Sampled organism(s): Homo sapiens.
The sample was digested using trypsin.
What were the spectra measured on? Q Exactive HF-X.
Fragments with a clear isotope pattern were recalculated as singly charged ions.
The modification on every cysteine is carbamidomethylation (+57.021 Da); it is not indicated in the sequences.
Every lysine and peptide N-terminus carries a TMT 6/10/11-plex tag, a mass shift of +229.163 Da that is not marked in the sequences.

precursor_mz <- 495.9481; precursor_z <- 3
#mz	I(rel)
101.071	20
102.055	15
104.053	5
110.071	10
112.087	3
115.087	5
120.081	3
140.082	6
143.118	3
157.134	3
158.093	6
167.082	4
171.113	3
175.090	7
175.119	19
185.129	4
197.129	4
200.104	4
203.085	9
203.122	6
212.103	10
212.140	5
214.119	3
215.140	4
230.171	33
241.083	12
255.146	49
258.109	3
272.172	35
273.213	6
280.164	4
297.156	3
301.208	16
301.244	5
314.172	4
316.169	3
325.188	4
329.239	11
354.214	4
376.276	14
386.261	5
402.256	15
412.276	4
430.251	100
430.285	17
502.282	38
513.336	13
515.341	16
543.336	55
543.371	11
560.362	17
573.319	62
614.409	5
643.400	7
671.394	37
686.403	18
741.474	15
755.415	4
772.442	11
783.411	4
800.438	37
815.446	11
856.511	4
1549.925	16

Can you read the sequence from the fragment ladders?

The 3+ precursor ion, m/z 495.9481, has neutral mass 1484.822 Da.

y series read C-terminus first; origin at water plus a proton (19.018):
y1 175.119: +156.101 = R
y2 272.172: +97.053 = P
y4 502.282: +230.110 = possibly E + T, or M + V
y5 573.319: +71.037 = A
y6 686.403: +113.084 = L/I
y7 815.446: +129.043 = E
From the end of the y ladder to the whole peptide (MH+): 670.38 = an unread stretch

Here is the b series, read from the N-terminus and starting from a proton (1.007):
b1 301.208: +300.201 = A with the terminal +229.16
b2 430.251: +129.043 = E
b3 543.336: +113.085 = L/I
b4 671.394: +128.058 = Q
b5 800.438: +129.044 = E

Reading, N- to C-terminus: AELQELA[230.110 Da]PR (unresolved stretches are given as masses). Any L could be I.

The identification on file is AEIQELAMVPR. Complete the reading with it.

MV weighs 230.109, for the gap of 230.110.
Whole peptide: calculated 1484.822 Da, measured 1484.822.

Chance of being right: 99%
Labelled peaks: 175.119 y1 | 272.172 y2 | 502.282 y4 | 573.319 y5 | 686.403 y6 | 815.446 y7 | 301.208 b1 | 430.251 b2 | 543.336 b3 | 671.394 b4 | 800.438 b5 | 158.093 y1-NH3 | 255.146 y2-NH3 | 354.214 y3-NH3 | 783.411 b5-NH3 | 273.213 a1 | 402.256 a2 | 515.341 a3 | 643.400 a4 | 772.442 a5 | 157.134 internal-LA-CO | 175.090 internal-AM-CO | 185.129 internal-LA | 197.129 internal-VP | 203.085 internal-AM | 258.109 internal-QE | 314.172 internal-ELA | 316.169 internal-LAM | 101.071 Q immonium | 102.055 E immonium | 104.053 M immonium | 112.087 R-NH3 immonium | 230.171 intact tag